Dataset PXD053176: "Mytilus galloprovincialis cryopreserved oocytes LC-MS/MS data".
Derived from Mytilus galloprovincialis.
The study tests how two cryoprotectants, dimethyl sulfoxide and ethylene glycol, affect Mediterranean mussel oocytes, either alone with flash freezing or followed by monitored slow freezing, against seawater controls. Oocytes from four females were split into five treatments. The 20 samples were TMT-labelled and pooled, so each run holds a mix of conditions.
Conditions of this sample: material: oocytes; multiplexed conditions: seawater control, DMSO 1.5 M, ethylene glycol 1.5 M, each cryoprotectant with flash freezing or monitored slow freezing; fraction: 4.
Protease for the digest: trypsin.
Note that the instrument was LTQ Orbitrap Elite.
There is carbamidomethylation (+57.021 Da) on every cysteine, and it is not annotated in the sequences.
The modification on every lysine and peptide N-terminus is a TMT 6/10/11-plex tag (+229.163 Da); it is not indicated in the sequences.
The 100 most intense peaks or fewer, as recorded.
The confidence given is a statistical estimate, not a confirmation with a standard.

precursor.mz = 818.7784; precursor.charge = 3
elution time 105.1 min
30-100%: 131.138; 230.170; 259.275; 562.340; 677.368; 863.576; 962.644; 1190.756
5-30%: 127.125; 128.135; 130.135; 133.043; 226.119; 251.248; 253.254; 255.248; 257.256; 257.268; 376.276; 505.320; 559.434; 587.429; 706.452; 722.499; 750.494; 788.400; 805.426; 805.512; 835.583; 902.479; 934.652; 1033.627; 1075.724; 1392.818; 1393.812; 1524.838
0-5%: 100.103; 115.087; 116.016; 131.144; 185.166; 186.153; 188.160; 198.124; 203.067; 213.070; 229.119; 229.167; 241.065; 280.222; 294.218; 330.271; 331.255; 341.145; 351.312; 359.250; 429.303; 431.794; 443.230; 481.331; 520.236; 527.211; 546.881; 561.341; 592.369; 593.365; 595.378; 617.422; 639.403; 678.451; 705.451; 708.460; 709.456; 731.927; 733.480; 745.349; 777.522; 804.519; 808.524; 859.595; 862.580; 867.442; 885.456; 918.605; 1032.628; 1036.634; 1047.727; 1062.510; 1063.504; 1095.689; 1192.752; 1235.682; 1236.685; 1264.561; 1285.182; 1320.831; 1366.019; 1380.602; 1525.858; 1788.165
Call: KYLVIDSDCPQDGEK
Confidence in the match: 99%
Elemental formula: C99[13C]12H179N22[15N]3O34S | Backbone bonds with an ion: 14 of 14 | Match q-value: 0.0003 | Protein match: Carboxylic ester hydrolase (MGAL_10B030535, A0A8B6D2D7) | Position in protein: 466-480 | Residues the ladder does not order: none
Interpreted peaks: 131.138: reporter ion | 863.576: b3 | 1190.756: b6 | 230.170: intact tag | 562.340: y3 | 962.644: b4 | 677.368: y4 | 902.479: y6 | 130.135: reporter ion | 750.494: b2 | 835.583: a3 | 1392.818: b8 | 934.652: a4 | 128.135: reporter ion | 376.276: y1 | 722.499: a2 | 805.426: y5 | 788.400: y5-NH3 | 127.125: reporter ion | 587.429: b1 | 133.043: C(cam) immonium | 1075.724: b5 | 1393.812: b8 13C | 226.119: internal PQ | 505.320: y2 | 559.434: a1 | 1062.510: y7 | 341.145: internal PQD | 1264.561: y9 | 198.124: internal PQ-CO | 294.218: b1^2+ | 443.230: y6-NH3^2+ | 1047.727: a5 | 639.403: b7^2+ | 131.144: reporter ion | 885.456: y6-NH3 | 229.119: internal ID | 203.067: internal DS | 527.211: internal PQDGE | 359.250: y1-NH3